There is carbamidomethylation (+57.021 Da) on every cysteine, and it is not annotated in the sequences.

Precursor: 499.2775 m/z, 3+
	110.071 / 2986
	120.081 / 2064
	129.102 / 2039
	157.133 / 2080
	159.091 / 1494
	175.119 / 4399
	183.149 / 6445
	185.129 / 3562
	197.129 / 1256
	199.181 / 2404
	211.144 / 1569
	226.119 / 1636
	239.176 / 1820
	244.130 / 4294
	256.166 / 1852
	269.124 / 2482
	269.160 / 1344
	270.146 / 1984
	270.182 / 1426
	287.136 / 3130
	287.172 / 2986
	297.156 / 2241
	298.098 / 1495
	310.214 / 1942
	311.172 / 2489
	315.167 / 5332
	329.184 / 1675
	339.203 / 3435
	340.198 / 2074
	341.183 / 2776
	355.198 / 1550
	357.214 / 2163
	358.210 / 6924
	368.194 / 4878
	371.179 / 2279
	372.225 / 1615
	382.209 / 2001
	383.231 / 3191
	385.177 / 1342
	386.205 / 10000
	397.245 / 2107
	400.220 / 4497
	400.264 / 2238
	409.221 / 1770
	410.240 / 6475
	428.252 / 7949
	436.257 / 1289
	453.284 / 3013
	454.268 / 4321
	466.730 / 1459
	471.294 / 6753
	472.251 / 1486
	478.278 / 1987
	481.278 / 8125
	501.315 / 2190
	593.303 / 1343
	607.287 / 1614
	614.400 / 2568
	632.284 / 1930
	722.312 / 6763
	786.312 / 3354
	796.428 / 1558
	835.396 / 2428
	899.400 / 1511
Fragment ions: y1 +R (175.119) | y5 (501.315) | y6 +I (614.400) | b4 (472.251) | b5 +C (632.284) | b6^2 +H (385.177) | b2-17^2 (120.081) | b3-17 (340.198) | immonium H (110.071)
Top hit: RVTDCHLIALAAR (0.90)
Modifications: only the fixed ones; Chemical formula: C63H110N22O18S; Calculated monoisotopic mass: 1494.8089 Da; Share of listed intensity explained: 11%; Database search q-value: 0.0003; Protein match: Ribonuclease VapC39 (vapC39, P9WF63); Protein's organism: Mycobacterium tuberculosis

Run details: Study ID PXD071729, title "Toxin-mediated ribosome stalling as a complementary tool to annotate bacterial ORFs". The sample originates from Mycobacterium tuberculosis H37Rv. Protease for the digest: trypsin. The experiment used Orbitrap Eclipse as its mass spectrometer.